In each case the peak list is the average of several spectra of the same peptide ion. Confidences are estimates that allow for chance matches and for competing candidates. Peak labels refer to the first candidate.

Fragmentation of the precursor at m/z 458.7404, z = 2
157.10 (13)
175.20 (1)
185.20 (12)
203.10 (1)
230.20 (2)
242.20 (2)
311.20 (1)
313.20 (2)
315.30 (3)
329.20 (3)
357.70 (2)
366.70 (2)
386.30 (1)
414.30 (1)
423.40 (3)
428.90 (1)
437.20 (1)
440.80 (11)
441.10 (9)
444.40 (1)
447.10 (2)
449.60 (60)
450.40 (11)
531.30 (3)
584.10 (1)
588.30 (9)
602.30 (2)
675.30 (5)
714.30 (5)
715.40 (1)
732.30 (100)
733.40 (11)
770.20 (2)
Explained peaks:
mz,ion
315.30,y3+ +PAK
531.30,y5+ +SE
588.30,y6+ +G
675.30,y7+ +S
732.30,y8+ +G
366.70,y8++
423.40,y9++ +I
185.20,b2+ +AI
329.20,b4+ +GS
602.30,b7+ +GSE
714.30,y8-H2O+
157.10,a2+
449.60,prec-H2O++
733.40,y8+ iso1
Likeliest peptide: AIGSGSEPAK [0.99]
Mods: none
Bonds covered: 6 of 9

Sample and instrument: The sample was taken from Schizosaccharomyces pombe. Ions fragmented via CID. Fragment masses are of low resolution, good to about 0.5 m/z.